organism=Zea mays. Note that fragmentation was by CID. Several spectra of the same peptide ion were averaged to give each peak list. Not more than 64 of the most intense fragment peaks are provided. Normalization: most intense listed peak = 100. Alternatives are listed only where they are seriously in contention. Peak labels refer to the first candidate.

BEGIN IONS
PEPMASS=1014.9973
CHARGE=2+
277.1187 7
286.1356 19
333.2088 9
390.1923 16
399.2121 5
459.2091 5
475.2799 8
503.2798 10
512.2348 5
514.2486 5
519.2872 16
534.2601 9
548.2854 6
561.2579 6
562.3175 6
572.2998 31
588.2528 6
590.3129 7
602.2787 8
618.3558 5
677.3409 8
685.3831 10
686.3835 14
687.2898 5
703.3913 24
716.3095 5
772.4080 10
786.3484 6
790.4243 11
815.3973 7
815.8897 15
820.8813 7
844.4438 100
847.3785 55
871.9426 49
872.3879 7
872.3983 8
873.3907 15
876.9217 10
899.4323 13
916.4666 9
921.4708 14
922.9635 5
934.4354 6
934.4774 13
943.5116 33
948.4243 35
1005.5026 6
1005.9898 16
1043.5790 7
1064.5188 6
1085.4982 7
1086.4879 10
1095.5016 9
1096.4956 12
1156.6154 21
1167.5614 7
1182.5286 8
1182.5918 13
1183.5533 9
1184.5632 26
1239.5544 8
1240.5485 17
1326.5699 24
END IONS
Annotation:
847.3785 y9
948.4243 y10
572.2998 b5-H2O
1326.5699 y14
703.3913 b6
1005.9898 p-H2O(2+)
390.1923 b3
934.4774 b9
1182.5918 b11
1096.4956 y11 M+1
790.4243 b7
876.9217 y18(2+)
503.2798 b4
685.3831 b6-H2O
772.4080 b7-H2O
916.4666 b9-H2O
534.2601 y6
1095.5016 y11
475.2799 a4
1239.5544 y13
1182.5286 y12
277.1187 b2
590.3129 b5
562.3175 a5
Putative IDs: {"FELLSLSGSFTPTDSGGGTR": "99%"}
Mods: none | Molecular formula: C88H137N23O32 | Order not fixed by the main ion series: F1-E2, P12-D14, S15-R20